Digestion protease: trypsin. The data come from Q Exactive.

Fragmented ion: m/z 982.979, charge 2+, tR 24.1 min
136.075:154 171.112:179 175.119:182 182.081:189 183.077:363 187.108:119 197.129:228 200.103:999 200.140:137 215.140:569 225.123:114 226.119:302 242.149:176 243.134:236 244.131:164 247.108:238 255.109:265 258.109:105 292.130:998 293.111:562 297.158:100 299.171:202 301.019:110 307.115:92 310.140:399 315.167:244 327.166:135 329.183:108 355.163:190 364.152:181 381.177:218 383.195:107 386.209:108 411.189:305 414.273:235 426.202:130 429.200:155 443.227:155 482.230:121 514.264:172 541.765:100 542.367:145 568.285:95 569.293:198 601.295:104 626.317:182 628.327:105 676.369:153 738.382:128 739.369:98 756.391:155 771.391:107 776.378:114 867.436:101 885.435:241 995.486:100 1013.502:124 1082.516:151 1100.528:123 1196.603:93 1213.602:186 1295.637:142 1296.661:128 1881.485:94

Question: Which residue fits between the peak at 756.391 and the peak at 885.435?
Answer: The gap is 129.044, which matches glutamate (E), residue mass 129.043.

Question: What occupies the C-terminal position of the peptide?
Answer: It is tyrosine (Y).

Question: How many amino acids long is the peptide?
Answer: It has 19 residues.

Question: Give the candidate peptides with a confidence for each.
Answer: ELADAKQEGASLQGSVAQY
Match confidence: confident

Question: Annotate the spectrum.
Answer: y2-H2O 292.130, a2 215.140, y2-NH3 293.111, y2 310.140, b4-H2O 411.189, int GSV-H2O 226.119, int DAK 315.167, b8 885.435, b2 243.134, y3 381.177, int LQG 299.171, y1 182.081, b12 1213.602, y3-NH3 364.152, int GSV 244.131, b4 429.200, b7 756.391, int DAKQ 443.227, Imm-Y 136.075, b11-H2O 1082.516, b7-H2O 738.382, b10 1013.502, b11 1100.528, b5-H2O 482.230, b2-H2O 225.123, int SLQ 329.183, b6 628.327, int ADA 258.109, b8-H2O 867.436, b10-H2O 995.486, b11-H2O²⁺ 541.765, b7-NH3 739.369, b12-NH3 1196.603